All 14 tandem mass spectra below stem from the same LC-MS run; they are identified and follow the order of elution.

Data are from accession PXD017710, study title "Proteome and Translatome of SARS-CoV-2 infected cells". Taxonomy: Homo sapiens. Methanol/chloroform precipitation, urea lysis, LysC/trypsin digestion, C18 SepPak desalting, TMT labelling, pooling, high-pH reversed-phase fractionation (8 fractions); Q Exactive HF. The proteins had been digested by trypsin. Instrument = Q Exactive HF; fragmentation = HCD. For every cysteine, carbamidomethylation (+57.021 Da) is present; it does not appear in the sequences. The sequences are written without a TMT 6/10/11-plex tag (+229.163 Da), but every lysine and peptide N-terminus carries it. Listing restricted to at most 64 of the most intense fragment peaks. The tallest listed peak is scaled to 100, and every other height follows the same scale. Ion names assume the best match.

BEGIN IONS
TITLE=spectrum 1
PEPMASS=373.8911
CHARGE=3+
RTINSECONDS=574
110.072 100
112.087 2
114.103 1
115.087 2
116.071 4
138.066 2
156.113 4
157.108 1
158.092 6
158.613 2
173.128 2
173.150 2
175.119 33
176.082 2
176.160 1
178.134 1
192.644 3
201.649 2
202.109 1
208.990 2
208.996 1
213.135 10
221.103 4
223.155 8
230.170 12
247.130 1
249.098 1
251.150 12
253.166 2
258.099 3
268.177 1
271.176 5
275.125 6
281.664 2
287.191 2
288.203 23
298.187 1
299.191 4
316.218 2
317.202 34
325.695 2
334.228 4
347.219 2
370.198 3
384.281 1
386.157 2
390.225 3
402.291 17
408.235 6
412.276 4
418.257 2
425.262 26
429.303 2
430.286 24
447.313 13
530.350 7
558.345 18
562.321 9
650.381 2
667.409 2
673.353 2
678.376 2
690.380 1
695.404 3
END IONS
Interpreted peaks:
175.119 y1
288.203 y2
425.262 y3
213.135 y3^2+
562.321 y4
281.664 y4^2+
690.380 y5
317.202 b1
430.286 b2
558.345 b3
695.404 b4
157.108 y1-18
158.092 y1-17
271.176 y2-17
408.235 y3-17
673.353 y5-17
412.276 b2-18
678.376 b4-17
402.291 a2
530.350 a3
667.409 a4
223.155 int(HL-28)
247.130 int(HH-28)
251.150 int(HL)
275.125 int(HH)
110.072 H immonium
112.087 R-17 immonium
230.170 tag ion
Putative IDs:
- SIQHHLR (confidence 99%)
Theoretical neutral mass: 1118.6512 Da | Share of listed intensity explained: 81% | From protein: Vacuolar protein sorting-associated protein VTA1 homolog (VTA1, Q9NP79) | Location: 16-22

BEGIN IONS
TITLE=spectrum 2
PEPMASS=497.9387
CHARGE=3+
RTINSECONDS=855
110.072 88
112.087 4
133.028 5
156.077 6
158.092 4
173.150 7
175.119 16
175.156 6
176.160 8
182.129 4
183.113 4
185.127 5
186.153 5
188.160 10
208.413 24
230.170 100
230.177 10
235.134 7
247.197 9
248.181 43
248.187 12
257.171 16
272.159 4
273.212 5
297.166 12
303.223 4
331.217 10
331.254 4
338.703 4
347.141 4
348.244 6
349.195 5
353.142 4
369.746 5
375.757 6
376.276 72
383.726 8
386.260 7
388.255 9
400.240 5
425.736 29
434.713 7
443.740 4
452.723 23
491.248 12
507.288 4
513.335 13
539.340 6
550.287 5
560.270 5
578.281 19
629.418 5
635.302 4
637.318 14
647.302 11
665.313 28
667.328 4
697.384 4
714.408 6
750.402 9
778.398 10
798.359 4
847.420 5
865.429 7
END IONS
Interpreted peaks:
376.276 y1
513.335 y2
257.171 y2^2+
714.408 y4
331.217 b1
491.248 b2
578.281 b3
665.313 b4
778.398 b5
865.429 b6
697.384 y4-17
349.195 y4-17^2+
560.270 b3-18
647.302 b4-18
847.420 b6-18
303.223 a1
550.287 a3
637.318 a4
750.402 a5
110.072 H immonium
230.170 tag ion
Putative IDs:
- TCSSLSNHK (confidence 99%)
Theoretical neutral mass: 1490.7917 Da | Share of listed intensity explained: 55% | From protein: Zinc finger protein 195 (ZNF195, O14628) | Location: 477-485

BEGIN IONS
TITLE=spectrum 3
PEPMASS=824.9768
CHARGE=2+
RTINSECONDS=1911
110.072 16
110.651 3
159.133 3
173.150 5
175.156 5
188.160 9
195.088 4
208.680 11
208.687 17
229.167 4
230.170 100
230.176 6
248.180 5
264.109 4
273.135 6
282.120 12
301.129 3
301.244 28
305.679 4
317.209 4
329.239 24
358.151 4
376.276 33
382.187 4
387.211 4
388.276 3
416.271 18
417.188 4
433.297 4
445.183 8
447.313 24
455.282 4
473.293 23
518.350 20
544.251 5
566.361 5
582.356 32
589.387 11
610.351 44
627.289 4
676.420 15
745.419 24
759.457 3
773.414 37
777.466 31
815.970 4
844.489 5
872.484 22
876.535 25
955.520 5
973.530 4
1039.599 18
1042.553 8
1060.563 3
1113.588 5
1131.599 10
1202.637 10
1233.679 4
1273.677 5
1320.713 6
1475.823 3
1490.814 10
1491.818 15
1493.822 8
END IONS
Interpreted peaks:
376.276 y1
447.313 y2
518.350 y3
589.387 y4
676.420 y5
777.466 y6
876.535 y7
1039.599 y8
1233.679 y10
1320.713 y11
329.239 b1
416.271 b2
473.293 b3
610.351 b4
773.414 b5
872.484 b6
973.530 b7
1060.563 b8
1131.599 b9
1202.637 b10
1273.677 b11
759.457 y6-18
455.282 b3-18
955.520 b7-18
1042.553 b8-18
1113.588 b9-18
301.244 a1
388.276 a2
582.356 a4
745.419 a5
844.489 a6
815.970 prec-18^2+
195.088 int(GH)
264.109 int(SGH-18)
273.135 int(HY-28)
282.120 int(SGH)
301.129 int(HY)
358.151 int(GHY)
445.183 int(SGHY)
110.072 H immonium
230.170 tag ion
Putative IDs:
- VSGHYVTSAAAK (confidence 99%)
Theoretical neutral mass: 1647.9350 Da | Share of listed intensity explained: 83% | From protein: Cordon-bleu protein-like 1 (COBLL1, Q53SF7) | Location: 875-886

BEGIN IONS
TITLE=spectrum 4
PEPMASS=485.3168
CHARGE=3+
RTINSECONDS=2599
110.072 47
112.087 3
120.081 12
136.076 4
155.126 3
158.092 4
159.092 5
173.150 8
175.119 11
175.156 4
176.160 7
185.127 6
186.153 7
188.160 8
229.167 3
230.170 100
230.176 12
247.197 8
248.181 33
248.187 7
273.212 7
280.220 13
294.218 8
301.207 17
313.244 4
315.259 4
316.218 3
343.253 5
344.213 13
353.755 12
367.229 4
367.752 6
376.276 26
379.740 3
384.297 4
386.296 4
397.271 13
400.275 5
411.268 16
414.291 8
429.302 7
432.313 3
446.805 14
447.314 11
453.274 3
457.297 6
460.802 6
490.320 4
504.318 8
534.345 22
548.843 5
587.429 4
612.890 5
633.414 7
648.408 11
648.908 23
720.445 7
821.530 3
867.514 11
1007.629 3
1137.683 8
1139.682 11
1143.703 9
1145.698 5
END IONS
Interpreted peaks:
376.276 y1
447.314 y2
534.345 y3
633.414 y4
720.445 y5
867.514 y6
587.429 b1
294.218 b1^2+
367.752 b2^2+
821.530 b3
411.268 b3^2+
460.802 b4^2+
1007.629 b5
504.318 b5^2+
429.302 y2-18
120.081 F immonium
230.170 tag ion
Putative IDs:
- KFSVSAK (confidence 99%)
Theoretical neutral mass: 1452.9273 Da | Share of listed intensity explained: 38% | From protein: Mitogen-activated protein kinase kinase kinase kinase 3 (MAP4K3, Q8IVH8) | Location: 659-665

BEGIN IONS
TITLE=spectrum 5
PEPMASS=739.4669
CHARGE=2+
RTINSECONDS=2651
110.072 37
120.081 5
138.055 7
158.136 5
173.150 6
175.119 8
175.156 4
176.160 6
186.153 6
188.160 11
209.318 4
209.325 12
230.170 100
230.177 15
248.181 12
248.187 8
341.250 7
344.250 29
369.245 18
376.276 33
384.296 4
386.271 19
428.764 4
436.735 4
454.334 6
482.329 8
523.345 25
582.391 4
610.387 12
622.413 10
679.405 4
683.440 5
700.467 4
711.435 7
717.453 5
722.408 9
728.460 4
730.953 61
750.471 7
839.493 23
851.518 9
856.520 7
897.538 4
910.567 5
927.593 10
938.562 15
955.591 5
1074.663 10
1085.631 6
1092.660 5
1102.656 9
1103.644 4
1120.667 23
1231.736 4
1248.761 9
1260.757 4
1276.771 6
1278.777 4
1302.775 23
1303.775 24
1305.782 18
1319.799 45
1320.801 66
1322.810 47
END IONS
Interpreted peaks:
376.276 y1
523.345 y2
622.413 y3
750.471 y4
851.518 y5
1092.660 y7
386.271 b1
728.460 b4
856.520 b5
428.764 b5^2+
955.591 b6
1102.656 b7
482.329 b2-17
610.387 b3-17
711.435 b4-17
839.493 b5-17
938.562 b6-17
1085.631 b7-17
700.467 a4
927.593 a6
1074.663 a7
730.953 prec-17^2+
120.081 F immonium
230.170 tag ion
Putative IDs:
- RLQTQVFK (confidence 99%)
Theoretical neutral mass: 1476.9182 Da | Share of listed intensity explained: 43% | From protein: Small ribosomal subunit protein uS4 (RPS9, P46781) | Location: 109-116

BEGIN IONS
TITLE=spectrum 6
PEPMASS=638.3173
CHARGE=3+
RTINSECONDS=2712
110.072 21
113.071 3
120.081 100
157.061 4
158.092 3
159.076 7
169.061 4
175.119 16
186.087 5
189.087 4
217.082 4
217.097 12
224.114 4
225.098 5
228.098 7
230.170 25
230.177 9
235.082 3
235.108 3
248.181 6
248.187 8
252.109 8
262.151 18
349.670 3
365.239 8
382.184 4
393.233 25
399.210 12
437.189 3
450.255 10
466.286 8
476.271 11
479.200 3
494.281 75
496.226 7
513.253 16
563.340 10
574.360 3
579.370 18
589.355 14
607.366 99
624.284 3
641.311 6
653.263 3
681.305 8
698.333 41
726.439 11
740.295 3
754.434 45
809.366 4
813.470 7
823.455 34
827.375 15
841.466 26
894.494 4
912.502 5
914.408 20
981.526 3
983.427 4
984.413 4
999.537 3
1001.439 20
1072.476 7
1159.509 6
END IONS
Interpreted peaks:
175.119 y1
262.151 y2
399.210 y3
513.253 y4
641.311 y5
698.333 y6
349.670 y6^2+
827.375 y7
914.408 y8
1001.439 y9
1072.476 y10
1159.509 y11
393.233 b1
494.281 b2
607.366 b3
754.434 b4
841.466 b5
912.502 b6
999.537 b7
158.092 y1-17
382.184 y3-17
496.226 y4-17
624.284 y5-17
681.305 y6-17
809.366 y7-18
983.427 y9-18
984.413 y9-17
476.271 b2-18
589.355 b3-18
823.455 b5-18
894.494 b6-18
981.526 b7-18
365.239 a1
466.286 a2
579.370 a3
726.439 a4
813.470 a5
159.076 int(SA)
186.087 int(GQ)
189.087 int(SE-28)
217.082 int(SE)
217.097 int(FS-18)
224.114 int(NH-28)
225.098 int(HS)
235.108 int(FS)
252.109 int(NH)
437.189 int(GQNH)
110.072 H immonium
120.081 F immonium
230.170 tag ion
Putative IDs:
- YTLFSASSEGQNHSR (confidence 99%)
Theoretical neutral mass: 1911.9278 Da | Share of listed intensity explained: 91% | From protein: Gem-associated protein 5 (GEMIN5, Q8TEQ6) | Location: 321-335

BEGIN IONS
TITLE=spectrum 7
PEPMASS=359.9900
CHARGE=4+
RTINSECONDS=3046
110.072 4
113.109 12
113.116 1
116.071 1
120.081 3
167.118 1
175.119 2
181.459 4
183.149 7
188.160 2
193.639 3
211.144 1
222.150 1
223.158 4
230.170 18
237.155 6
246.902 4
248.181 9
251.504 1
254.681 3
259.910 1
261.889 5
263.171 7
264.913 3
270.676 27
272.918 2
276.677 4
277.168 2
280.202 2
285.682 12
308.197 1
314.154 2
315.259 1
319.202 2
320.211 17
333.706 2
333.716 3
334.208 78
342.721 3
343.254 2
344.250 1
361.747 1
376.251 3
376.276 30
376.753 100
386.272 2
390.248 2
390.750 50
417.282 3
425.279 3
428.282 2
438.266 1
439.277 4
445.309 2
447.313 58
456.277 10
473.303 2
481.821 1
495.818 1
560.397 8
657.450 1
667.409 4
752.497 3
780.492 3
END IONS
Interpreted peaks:
376.276 y1
447.313 y2
560.397 y3
657.450 y4
386.272 b1
193.639 b1^2+
473.303 b2
237.155 b2^2+
285.682 b3^2+
667.409 b4
334.208 b4^2+
780.492 b5
390.750 b5^2+
439.277 b6^2+
495.818 b7^2+
456.277 b2-17
276.677 b3-18^2+
277.168 b3-17^2+
445.309 a2
752.497 a5
183.149 int(PI-28)
211.144 int(PI)
308.197 int(PPI)
230.170 tag ion
Putative IDs:
- RSPPIPLAK (confidence 99%)
Theoretical neutral mass: 1435.9281 Da | Share of listed intensity explained: 56% | From protein: Protein disulfide-isomerase A4 (PDIA4, P13667) | Location: 226-234

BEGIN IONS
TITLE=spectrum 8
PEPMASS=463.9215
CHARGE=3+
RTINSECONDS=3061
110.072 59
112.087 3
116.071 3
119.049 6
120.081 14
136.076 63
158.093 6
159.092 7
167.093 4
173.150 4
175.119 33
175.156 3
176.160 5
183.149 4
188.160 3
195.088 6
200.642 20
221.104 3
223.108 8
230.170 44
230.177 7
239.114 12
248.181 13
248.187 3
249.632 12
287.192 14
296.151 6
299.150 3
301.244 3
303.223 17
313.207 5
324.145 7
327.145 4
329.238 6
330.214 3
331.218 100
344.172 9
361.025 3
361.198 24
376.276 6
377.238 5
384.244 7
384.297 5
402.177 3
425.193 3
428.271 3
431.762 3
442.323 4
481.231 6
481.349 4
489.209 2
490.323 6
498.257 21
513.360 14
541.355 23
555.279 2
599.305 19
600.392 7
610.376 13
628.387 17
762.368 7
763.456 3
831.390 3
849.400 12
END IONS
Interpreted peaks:
175.119 y1
361.198 y2
498.257 y3
249.632 y3^2+
599.305 y4
762.368 y5
849.400 y6
331.218 b1
428.271 b2
541.355 b3
628.387 b4
158.093 y1-17
344.172 y2-17
481.231 y3-17
831.390 y6-18
610.376 b4-18
303.223 a1
513.360 a3
600.392 a4
221.104 int(TH-18)
239.114 int(TH)
296.151 int(HW-28)
324.145 int(HW)
402.177 int(YTH)
425.193 int(THW)
489.209 int(SYTH)
110.072 H immonium
112.087 R-17 immonium
136.076 Y immonium
159.092 W immonium
230.170 tag ion
Putative IDs:
- TPLSYTHWR (confidence 99%)
Theoretical neutral mass: 1388.7404 Da | Share of listed intensity explained: 75% | From protein: Lymphocyte antigen 75 (LY75, O60449) | Location: 1329-1337

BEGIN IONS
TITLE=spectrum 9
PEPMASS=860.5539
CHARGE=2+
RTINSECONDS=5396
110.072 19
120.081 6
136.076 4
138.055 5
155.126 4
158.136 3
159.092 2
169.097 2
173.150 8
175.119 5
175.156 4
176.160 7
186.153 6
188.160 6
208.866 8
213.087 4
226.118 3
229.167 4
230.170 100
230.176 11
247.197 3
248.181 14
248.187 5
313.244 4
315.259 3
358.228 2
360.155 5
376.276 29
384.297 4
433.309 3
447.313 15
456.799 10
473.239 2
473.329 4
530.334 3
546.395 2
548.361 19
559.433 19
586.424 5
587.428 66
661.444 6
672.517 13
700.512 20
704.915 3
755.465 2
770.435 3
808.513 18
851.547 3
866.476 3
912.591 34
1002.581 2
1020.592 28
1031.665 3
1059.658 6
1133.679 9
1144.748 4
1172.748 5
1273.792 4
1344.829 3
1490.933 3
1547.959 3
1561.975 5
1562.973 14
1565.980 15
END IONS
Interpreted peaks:
376.276 y1
447.313 y2
548.361 y3
661.444 y4
808.513 y5
1020.592 y7
1133.679 y8
587.428 b1
700.512 b2
912.591 b4
456.799 b4^2+
1059.658 b5
530.334 b5^2+
1172.748 b6
1273.792 b7
1344.829 b8
1002.581 y7-18
559.433 a1
672.517 a2
1031.665 a5
1144.748 a6
851.547 prec-18^2+
213.087 int(PD)
360.155 int(PDF)
473.239 int(LPDF)
120.081 F immonium
230.170 tag ion
Putative IDs:
- KLPDFLTAK (confidence 99%)
Theoretical neutral mass: 1719.0903 Da | Share of listed intensity explained: 68% | From protein: Apoptosis inhibitor 5 (API5, Q9BZZ5) | Location: 356-364

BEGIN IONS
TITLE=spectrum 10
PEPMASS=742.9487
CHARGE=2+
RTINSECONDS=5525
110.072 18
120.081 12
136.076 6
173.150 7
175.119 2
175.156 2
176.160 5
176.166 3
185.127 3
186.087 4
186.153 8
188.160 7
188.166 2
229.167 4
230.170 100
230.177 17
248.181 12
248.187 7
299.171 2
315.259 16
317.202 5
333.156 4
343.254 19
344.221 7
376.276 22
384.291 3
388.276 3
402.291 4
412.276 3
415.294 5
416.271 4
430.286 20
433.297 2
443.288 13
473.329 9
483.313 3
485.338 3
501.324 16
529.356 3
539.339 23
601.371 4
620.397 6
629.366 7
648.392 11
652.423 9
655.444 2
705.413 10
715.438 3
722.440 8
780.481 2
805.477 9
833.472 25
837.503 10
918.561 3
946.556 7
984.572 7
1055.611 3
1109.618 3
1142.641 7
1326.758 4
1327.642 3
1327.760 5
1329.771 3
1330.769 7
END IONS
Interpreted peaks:
376.276 y1
539.339 y2
652.423 y3
780.481 y4
837.503 y5
984.572 y6
1055.611 y7
1142.641 y8
343.254 b1
430.286 b2
501.324 b3
648.392 b4
705.413 b5
833.472 b6
946.556 b7
1109.618 b8
412.276 b2-18
483.313 b3-18
315.259 a1
402.291 a2
473.329 a3
620.397 a4
805.477 a6
918.561 a7
186.087 int(GQ)
299.171 int(GQI)
333.156 int(FGQ)
120.081 F immonium
136.076 Y immonium
230.170 tag ion
Putative IDs:
- LSAFGQIYK (confidence 99%)
Theoretical neutral mass: 1483.8804 Da | Share of listed intensity explained: 66% | From protein: Spermatid perinuclear RNA-binding protein (STRBP, Q96SI9) | Location: 316-324

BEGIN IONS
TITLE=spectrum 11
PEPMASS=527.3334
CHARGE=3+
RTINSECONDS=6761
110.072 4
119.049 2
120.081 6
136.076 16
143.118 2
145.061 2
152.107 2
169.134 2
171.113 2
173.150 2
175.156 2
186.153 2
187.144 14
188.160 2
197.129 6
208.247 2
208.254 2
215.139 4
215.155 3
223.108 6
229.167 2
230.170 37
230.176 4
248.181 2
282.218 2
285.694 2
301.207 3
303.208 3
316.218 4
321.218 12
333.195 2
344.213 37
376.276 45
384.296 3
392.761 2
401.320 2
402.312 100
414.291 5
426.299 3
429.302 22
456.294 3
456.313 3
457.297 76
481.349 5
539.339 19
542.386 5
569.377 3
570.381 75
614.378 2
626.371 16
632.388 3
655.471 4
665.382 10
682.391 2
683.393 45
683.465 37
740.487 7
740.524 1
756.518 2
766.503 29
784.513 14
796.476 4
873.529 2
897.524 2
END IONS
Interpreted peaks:
376.276 y1
539.339 y2
626.371 y3
683.393 y4
796.476 y5
897.524 y6
344.213 b1
457.297 b2
570.381 b3
683.465 b4
784.513 b5
665.382 y4-18
333.195 y4-18^2+
766.503 b5-18
316.218 a1
429.302 a2
542.386 a3
655.471 a4
756.518 a5
143.118 int(IG-28)
145.061 int(GS)
171.113 int(IG)
187.144 int(LT-28)
197.129 int(LT-18)
215.139 int(LT)
136.076 Y immonium
230.170 tag ion
Putative IDs:
- NILLTIGSYK (confidence 99%)
Theoretical neutral mass: 1578.9751 Da | Share of listed intensity explained: 72% | From protein: Multifunctional protein CAD (CAD, P27708) | Location: 1314-1323

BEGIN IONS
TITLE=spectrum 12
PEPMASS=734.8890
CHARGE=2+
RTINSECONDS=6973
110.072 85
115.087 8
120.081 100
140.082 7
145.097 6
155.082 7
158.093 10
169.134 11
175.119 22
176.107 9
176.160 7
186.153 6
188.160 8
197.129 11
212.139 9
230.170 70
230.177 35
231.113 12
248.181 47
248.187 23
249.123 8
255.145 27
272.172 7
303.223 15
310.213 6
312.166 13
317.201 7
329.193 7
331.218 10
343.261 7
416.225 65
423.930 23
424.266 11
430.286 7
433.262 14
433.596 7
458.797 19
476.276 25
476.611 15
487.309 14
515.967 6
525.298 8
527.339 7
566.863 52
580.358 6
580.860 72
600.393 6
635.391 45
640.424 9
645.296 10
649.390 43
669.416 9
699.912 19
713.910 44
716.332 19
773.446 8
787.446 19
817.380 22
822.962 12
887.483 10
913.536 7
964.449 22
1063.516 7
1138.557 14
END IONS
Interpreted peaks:
175.119 y1
1138.557 y9
331.218 b1
527.339 b3
640.424 b4
158.093 y1-17
303.223 a1
120.081 F immonium
230.170 tag ion
Putative IDs:
- TPVLMNFMMR (confidence 90%)
Theoretical neutral mass: 1467.7603 Da | Share of listed intensity explained: 20% | From protein: Growth hormone-inducible transmembrane protein (GHITM, Q9H3K2) | Location: 148-157

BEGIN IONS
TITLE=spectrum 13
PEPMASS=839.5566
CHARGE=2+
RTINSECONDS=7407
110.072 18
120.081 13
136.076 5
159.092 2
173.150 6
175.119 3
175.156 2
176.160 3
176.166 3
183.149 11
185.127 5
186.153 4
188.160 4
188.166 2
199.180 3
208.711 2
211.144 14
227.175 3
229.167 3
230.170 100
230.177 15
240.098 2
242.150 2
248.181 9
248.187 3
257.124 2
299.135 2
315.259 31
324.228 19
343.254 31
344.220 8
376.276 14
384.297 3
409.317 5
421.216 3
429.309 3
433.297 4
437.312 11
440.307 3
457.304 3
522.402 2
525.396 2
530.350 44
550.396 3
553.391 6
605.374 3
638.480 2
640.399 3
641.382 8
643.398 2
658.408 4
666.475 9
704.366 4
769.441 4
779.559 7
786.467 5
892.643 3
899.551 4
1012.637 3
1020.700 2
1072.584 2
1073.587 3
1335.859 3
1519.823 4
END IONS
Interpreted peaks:
376.276 y1
433.297 y2
530.350 y3
658.408 y4
786.467 y5
899.551 y6
1012.637 y7
1335.859 y10
343.254 b1
440.307 b2
553.391 b3
666.475 b4
779.559 b5
892.643 b6
1020.700 b7
640.399 y4-18
641.382 y4-17
769.441 y5-17
315.259 a1
525.396 a3
638.480 a4
324.228 int(PIL)
437.312 int(PILL)
550.396 int(PILLI)
230.170 tag ion
Putative IDs:
- IPILLIQQPGK (confidence 99%)
Theoretical neutral mass: 1677.0959 Da | Share of listed intensity explained: 64% | From protein: Ribonucleases P/MRP protein subunit POP1 (POP1, Q99575) | Location: 595-605

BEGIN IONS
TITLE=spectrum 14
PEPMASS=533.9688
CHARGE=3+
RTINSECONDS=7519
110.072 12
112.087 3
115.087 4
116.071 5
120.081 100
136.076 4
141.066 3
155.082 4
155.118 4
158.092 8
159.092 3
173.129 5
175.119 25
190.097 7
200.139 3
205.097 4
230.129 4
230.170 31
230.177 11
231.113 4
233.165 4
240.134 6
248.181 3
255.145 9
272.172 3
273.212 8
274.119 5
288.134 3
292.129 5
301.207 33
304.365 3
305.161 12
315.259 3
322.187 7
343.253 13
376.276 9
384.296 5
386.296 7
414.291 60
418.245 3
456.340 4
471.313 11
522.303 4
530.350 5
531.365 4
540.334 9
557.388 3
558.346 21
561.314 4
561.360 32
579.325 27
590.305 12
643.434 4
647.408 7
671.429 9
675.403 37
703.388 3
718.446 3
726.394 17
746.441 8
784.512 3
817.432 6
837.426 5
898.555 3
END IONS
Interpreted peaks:
175.119 y1
322.187 y2
522.303 y4
579.325 y5
726.394 y6
301.207 b1
414.291 b2
561.360 b3
675.403 b4
746.441 b5
158.092 y1-17
305.161 y2-17
418.245 y3-17
561.314 y5-18
837.426 y7-17
273.212 a1
386.296 a2
647.408 a4
718.446 a5
205.097 int(FG)
274.119 int(FGS-18)
292.129 int(FGS)
112.087 R-17 immonium
120.081 F immonium
230.170 tag ion
Putative IDs:
- ALFNAQFGSIFR (confidence 99%)
Theoretical neutral mass: 1598.8772 Da | Share of listed intensity explained: 66% | From protein: 5'-nucleotidase domain-containing protein 2 (NT5DC2, Q9H857) | Location: 439-450